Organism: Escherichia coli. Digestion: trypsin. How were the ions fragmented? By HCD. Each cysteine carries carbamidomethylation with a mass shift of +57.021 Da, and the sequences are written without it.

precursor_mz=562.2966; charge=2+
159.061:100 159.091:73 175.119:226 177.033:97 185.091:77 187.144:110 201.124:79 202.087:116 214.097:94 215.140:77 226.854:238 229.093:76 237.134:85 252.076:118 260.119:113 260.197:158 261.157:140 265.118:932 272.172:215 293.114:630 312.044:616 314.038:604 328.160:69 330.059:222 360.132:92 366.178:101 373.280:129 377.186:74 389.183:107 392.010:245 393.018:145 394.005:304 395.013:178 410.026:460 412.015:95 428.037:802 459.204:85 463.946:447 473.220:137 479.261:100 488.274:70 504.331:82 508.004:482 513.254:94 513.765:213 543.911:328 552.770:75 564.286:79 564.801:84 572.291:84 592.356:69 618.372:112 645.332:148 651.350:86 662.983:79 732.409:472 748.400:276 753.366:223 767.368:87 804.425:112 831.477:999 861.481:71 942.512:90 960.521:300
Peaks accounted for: {"260.197": "y2", "373.280": "y3", "618.372": "y5", "732.409": "y6", "831.477": "y7", "960.521": "y8", "293.114": "b2", "942.512": "y8-H2O", "265.118": "a2", "328.160": "internal-VNN", "360.132": "internal-NNM", "459.204": "internal-VNNM", "473.220": "internal-NNML"}
Sequences that fit:
1) YEVNNMLLK (99%)
Monoisotopic mass: 1122.5743 Da | Matched intensity: 31% | Cleavages seen: 6 of 8 | Source protein: CTP synthase (pyrG, P0A7E7) | Location: 471-479 | Measured neutral mass: 1122.579 Da | Residues whose order the peaks leave open: N5-M6, L8-K9